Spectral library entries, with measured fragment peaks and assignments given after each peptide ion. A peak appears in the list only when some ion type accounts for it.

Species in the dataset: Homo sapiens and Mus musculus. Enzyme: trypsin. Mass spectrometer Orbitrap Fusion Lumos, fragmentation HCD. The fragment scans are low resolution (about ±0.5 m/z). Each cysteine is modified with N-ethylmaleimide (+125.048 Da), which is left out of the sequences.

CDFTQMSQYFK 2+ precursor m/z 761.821
129.2|44 y1-18
136.1|40 imm. Y
147.1|55 y1
201.1|23 a1
276.2|17 y2-18
294.2|59 y2
344.1|59 b2
439.2|19 y3-18
457.3|60 y3
463.2|27 a3
491.2|34 b3
568.3|18 y4-17
574.2|35 b4-18
592.3|20 b4
672.3|78 y5
673.2|17 y5 iso1
720.4|17 b5
803.4|100 y6
804.4|33 y6 iso1
851.4|18 b6
931.4|48 y7
932.4|16 y7 iso1
1032.5|62 y8
1033.5|23 y8 iso1
Confidence in the match: 0.99

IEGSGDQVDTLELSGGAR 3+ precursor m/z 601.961
175.1|35 y1
215.2|43 a2
225.1|26 b2-18
243.1|57 b2
300.1|21 b3
360.2|36 y4
447.3|100 y5
560.3|72 y6
670.5|23 b13-18^2
689.4|97 y7
690.3|27 y7 iso1
786.4|24 b8
901.4|24 b9
903.5|48 y9
984.4|26 b10-18
1002.5|36 b10
1018.5|25 y10
Confidence in the match: 0.99